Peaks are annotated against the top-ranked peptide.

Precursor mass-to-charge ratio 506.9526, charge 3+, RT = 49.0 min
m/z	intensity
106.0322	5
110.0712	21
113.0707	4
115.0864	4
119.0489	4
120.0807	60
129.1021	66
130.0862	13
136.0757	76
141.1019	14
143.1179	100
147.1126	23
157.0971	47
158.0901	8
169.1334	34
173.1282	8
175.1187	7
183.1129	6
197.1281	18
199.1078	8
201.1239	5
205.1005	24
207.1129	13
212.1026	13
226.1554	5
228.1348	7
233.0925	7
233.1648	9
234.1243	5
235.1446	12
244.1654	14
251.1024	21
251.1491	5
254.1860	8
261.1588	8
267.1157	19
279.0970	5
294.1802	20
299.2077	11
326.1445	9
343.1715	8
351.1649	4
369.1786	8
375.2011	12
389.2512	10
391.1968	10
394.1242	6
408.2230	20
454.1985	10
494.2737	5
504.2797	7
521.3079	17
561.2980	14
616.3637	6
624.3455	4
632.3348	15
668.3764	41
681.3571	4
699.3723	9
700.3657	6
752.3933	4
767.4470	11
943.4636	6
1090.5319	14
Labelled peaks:
120.0807 immonium F
129.1021 y1-H2O
130.0862 y1-NH3
141.1019 b2-H2O++
143.1179 a1
147.1126 y1
261.1588 y4++
294.1802 y2
299.2077 b2
326.1445 PNN internal
375.2011 y9+++
391.1968 y3-NH3
408.2230 y3
504.2797 y4-NH3
521.3079 y4
624.3455 b5
668.3764 y5
767.4470 y6
Plausible peptides: {"[+57.0215]-LKPNNQVFLNFK": "tentative", "LK[+57.0215]PNNQVFLNFK": "speculative"}
Same sequence; the site is what is uncertain.
Neutral mass: 1517.836 Da

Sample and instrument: The sample: organism: Helicobacter pylori. Enzyme: trypsin.